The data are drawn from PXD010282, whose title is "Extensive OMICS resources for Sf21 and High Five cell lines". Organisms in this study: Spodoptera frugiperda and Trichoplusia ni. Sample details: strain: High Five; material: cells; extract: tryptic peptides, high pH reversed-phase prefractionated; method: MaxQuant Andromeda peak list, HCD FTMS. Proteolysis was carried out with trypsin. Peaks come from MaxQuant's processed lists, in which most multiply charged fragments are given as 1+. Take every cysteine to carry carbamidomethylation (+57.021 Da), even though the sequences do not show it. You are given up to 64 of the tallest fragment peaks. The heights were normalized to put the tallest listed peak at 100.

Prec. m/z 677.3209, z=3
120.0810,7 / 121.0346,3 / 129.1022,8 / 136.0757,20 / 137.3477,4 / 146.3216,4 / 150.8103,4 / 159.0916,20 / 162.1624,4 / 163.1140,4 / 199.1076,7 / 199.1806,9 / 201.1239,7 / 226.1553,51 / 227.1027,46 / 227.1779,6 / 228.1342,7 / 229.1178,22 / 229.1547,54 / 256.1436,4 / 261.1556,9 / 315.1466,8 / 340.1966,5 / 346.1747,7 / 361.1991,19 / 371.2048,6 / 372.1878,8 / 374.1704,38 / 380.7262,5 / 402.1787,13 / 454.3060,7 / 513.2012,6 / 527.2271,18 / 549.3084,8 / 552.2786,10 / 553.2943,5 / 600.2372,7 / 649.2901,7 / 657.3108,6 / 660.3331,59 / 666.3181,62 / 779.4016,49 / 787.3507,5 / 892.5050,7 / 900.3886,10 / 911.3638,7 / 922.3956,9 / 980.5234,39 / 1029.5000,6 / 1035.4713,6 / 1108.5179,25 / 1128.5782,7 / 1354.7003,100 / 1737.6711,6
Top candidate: ESWQSYELDLINYQNK
Estimated probability: 0.90
PTMs: none | Elemental formula: C91H132N22O31 | Error: -1.0 ppm | Bond coverage: 5 of 15 | Measured neutral mass: 2028.941 Da | Residues the ladder does not order: E1-D9, Y13-Q14, N15-K16
Assignments:
129.1022 y1-18
136.0757 immonium Y
159.0916 immonium W
261.1556 y2
371.2048 y3-18
372.1878 y3-17
402.1787 int. SWQ
513.2012 b4-18
552.2786 y4
600.2372 b5-18
649.2901 y5-17
666.3181 y5
779.4016 y6
892.5050 y7